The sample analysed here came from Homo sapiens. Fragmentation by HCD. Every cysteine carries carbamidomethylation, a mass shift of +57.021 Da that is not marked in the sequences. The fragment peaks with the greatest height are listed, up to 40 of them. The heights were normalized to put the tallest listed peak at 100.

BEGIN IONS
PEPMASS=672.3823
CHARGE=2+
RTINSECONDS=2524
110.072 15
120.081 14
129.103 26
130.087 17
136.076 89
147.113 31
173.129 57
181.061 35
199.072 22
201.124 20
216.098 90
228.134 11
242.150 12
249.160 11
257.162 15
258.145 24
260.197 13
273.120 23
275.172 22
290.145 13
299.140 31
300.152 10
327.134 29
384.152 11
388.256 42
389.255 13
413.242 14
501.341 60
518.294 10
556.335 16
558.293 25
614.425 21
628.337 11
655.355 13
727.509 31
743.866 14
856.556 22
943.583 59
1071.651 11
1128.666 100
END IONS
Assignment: SQGQSELILLQK (prob. 99%)
PTMs: none
Calculated monoisotopic mass: 1342.7456 Da
Share of listed intensity explained: 58%
Source protein: eIF5-mimic protein 1 (BZW2, Q9Y6E2)
Location: 334-345
Organism: Homo sapiens
Order not fixed by the main ion series: S1-Q2
Peak assignments:
y10: 1128.67
b2: 216.10
y4: 501.34
y8: 943.58
y3: 388.26
y1: 147.11
y6: 727.51
y1-H2O: 129.10
y2-NH3: 258.15
b3: 273.12
y2: 275.17
b2-NH3: 199.07
y7: 856.56
y5: 614.43
y1-NH3: 130.09
y2-H2O: 257.16
internal LQ: 242.15
y9: 1071.65
b4-NH3: 384.15